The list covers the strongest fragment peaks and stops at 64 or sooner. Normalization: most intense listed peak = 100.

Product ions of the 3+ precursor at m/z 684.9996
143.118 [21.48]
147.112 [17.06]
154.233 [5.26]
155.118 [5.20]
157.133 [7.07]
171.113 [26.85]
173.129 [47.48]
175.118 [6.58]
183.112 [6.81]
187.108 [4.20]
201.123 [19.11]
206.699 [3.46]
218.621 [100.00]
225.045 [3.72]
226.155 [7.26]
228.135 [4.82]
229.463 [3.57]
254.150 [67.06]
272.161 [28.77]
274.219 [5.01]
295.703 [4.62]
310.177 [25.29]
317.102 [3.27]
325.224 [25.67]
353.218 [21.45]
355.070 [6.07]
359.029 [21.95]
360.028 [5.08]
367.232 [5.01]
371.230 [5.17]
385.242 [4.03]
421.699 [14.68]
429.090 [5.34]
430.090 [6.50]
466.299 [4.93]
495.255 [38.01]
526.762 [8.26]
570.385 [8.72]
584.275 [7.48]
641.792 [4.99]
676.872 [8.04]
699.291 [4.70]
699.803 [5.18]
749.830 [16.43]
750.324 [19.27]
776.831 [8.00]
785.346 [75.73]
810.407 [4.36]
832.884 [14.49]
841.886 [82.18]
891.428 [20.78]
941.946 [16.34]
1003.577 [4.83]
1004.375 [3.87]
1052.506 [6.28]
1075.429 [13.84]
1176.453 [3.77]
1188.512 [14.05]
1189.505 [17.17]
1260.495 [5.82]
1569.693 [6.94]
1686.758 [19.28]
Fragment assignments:
ion	m/z
a2	143.118
y1	147.112
b2	171.113
int TV-CO	173.129
int TV-H2O	183.112
int TV	201.123
b3-H2O	254.150
b3	272.161
y2	310.177
b4-H2O	353.218
b4	371.230
b5-H2O	466.299
y4	495.255
y9 2+	526.762
y10 2+	584.275
y11 2+	641.792
y13 2+	749.830
y14-NH3 2+	776.831
y14 2+	785.346
y15-H2O 2+	832.884
y15 2+	841.886
y16 2+	891.428
y17 2+	941.946
y9	1052.506
y14	1569.693
First choice: VATVIATDDDNRTADGQYK
ID confidence: 0.99
Next best: nothing close
Mods: none
Cleavages seen: 11 of 18
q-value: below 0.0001

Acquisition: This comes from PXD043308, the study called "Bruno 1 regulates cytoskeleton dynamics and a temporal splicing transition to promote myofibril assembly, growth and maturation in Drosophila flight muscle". The biological material was derived from Drosophila melanogaster. The sample: material: flight muscle. The protease here was trypsin. Mass spectrometer: Q Exactive HF. Fragmentation method: HCD.